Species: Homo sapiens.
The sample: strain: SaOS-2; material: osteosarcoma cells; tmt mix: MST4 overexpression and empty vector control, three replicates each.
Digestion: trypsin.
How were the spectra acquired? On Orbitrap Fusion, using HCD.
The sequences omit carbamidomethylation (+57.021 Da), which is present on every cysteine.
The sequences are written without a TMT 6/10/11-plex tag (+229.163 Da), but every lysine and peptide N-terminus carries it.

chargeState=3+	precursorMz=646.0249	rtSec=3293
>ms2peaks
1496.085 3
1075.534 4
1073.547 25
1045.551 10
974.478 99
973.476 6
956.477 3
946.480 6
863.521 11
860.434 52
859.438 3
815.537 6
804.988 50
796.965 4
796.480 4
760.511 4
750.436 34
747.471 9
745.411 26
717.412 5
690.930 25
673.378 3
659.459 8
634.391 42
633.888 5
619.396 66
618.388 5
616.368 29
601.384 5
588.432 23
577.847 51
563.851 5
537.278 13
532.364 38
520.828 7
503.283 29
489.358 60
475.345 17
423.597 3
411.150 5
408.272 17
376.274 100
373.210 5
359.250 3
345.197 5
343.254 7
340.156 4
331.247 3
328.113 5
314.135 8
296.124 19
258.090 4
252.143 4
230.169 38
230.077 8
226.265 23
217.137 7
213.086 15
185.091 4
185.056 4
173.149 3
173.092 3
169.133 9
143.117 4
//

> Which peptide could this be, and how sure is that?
{"ICLEDNVLMSGVK": 0.99}

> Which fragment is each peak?
376.274: y1+, 974.478: b6+, 619.396: y4+, 860.434: b5+, 230.169: tag ion, 532.364: y3+, 750.436: y5+, 616.368: b3+, 503.283: b2+, 745.411: b4+, 1073.547: b7+, 475.345: y2+, 863.521: y6+, 1045.551: a7+, 230.077: int(DN), 343.254: b1+, 946.480: a6+, 717.412: a4+, 601.384: y4-H2O+, 359.250: y1-NH3+, 956.477: b6-H2O+

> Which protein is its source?
Protein FAM3C (FAM3C, Q92520), residues 85 to 97.

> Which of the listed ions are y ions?
y1, y2, y3, y4, y5 and y6.